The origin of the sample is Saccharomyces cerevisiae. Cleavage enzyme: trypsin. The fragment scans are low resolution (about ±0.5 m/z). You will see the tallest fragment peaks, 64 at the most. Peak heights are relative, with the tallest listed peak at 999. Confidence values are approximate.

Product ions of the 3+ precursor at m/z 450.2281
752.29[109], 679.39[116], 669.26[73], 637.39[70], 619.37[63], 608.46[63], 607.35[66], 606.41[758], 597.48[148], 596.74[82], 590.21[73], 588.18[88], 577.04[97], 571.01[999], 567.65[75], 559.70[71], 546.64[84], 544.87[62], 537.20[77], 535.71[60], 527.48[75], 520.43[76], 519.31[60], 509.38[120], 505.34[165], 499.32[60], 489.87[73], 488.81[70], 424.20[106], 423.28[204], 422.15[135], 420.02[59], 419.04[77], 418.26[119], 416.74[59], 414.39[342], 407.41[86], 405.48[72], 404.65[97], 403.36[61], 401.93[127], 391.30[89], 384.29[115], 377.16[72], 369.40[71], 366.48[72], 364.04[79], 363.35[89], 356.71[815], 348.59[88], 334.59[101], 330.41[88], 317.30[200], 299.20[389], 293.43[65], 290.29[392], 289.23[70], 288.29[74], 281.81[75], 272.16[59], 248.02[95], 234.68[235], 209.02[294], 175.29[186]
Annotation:
y1 +R	175.29
y3²⁺ +HR	234.68
y4 +E	597.48
y4²⁺	299.20
y5²⁺ +D	356.71
y6²⁺ +D	414.39
y8²⁺ +IL	527.48
y9²⁺ +S	571.01
y10²⁺ +A	606.41
b2 +HA	209.02
b6	637.39
b7 +D	752.29
b10²⁺ +EHR	588.18
b4-H2O	391.30
Candidate: HASILDDEHRR - 99%
Molecular formula: C55H89N21O19; Calculated monoisotopic mass: 1347.6644 Da; Intensity explained: 49%; Backbone bonds with an ion: 8 of 10; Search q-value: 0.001; From protein: Serine/threonine-protein phosphatase 2B catalytic subunit A2 (CMP2, P14747); Protein positions: 492-502; Protein's organism: Saccharomyces cerevisiae; Order not fixed by the main ion series: H9-R10